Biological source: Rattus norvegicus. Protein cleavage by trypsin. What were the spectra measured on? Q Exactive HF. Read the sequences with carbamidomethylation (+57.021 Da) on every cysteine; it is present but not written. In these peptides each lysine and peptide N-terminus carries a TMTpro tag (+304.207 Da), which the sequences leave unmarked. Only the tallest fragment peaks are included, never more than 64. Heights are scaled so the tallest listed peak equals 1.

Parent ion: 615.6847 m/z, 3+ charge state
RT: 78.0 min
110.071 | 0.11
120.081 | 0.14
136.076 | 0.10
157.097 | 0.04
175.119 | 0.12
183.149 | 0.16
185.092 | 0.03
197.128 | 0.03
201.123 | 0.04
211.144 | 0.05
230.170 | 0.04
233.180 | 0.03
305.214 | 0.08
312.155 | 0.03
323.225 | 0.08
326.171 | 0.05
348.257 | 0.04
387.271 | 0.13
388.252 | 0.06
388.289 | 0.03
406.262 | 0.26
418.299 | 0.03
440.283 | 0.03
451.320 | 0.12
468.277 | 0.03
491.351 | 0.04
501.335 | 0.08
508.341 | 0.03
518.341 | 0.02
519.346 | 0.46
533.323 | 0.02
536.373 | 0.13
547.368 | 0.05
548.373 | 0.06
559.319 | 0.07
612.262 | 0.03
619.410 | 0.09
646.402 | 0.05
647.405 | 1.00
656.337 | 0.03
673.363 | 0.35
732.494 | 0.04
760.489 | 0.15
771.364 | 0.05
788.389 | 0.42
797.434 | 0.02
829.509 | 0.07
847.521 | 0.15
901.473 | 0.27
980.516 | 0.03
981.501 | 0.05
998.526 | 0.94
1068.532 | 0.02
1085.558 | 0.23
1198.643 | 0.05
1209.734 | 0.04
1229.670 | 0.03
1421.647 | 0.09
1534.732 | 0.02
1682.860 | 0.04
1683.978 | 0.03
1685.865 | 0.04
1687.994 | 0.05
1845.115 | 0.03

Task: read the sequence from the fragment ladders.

Neutral precursor mass: 1844.032 Da, from m/z 615.6847 at charge 3+.

Beginning at water plus a proton (19.018), read the y ions from the C-terminus:
y1 175.119: +156.101 = R
y3 387.271: +212.152 = a gap that could be L/I + V
y5 559.319: +172.048 = a gap that could be D + G
y6 673.363: +114.044 = N
y7 788.389: +115.026 = D
y8 901.473: +113.084 = L/I
y9 998.526: +97.053 = P
y10 1085.558: +87.032 = S
y11 1198.643: +113.085 = L/I
Going from the last y ion to the whole peptide (MH+): 646.40 = a gap that could be R + W, after taking off the terminal +304.21

With a proton (1.007) as the starting point, the b ladder from the N-terminus reads:
b1 406.262: +405.255 = T with the terminal +304.21
b2 519.346: +113.084 = L/I
b3 647.405: +128.059 = Q
b4 760.489: +113.084 = L/I
b5 847.521: +87.032 = S

From these steps alone: TLQLSPLDN<172.048><212.152>R. L = Leu or Ile.

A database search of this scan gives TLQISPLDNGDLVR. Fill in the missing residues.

172.048 = GD (calculated 172.048)
212.152 = LV (calculated 212.152)
Total: 1844.033 Da calculated, 1844.032 Da from the precursor.

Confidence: high
Peak annotations: 157.097 [int(SP-CO)], 175.119 [y1+], 183.149 [int(PL-CO)], 185.092 [int(SP)], 201.123 [int(IS)], 211.144 [int(PL)], 305.214 [tag ion], 326.171 [int(PLD)], 387.271 [y3+], 406.262 [b1+], 491.351 [a2+], 501.335 [b2-H2O+], 519.346 [b2+], 559.319 [y5+], 612.262 [int(PLDNGD)], 619.410 [a3+], 647.405 [b3+], 656.337 [y6-NH3+], 673.363 [y6+], 732.494 [a4+], 760.489 [b4+], 771.364 [y7-NH3+], 788.389 [y7+], 829.509 [b5-H2O+], 847.521 [b5+], 901.473 [y8+], 980.516 [y9-H2O+], 981.501 [y9-NH3+], 998.526 [y9+], 1068.532 [y10-NH3+], 1085.558 [y10+], 1198.643 [y11+]